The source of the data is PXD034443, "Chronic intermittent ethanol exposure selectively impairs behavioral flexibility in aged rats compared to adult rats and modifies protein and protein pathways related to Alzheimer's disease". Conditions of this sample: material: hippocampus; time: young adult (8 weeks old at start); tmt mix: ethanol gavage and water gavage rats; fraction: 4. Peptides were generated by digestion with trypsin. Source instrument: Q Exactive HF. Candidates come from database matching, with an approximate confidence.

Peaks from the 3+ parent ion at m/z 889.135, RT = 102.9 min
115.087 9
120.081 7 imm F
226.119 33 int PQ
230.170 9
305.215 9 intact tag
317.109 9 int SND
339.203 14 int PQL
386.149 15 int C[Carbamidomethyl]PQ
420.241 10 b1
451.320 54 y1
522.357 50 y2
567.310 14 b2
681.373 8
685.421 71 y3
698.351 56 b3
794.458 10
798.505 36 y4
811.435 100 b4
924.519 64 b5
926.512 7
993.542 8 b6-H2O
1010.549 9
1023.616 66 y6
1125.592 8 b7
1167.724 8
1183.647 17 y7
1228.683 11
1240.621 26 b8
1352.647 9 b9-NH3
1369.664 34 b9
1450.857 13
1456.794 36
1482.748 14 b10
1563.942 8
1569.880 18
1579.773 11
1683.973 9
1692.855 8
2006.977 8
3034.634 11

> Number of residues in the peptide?
17 residues in total.

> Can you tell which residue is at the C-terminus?
K, that is, lysine.

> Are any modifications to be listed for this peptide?
Yes, it has a TMTpro tag on the N-terminus, carbamidomethylation on C11 and a TMTpro tag on K17.

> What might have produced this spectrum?
[TMTpro]-DFMLLSNDEIC[Carbamidomethyl]PQLYAK[TMTpro] - very strong, 99%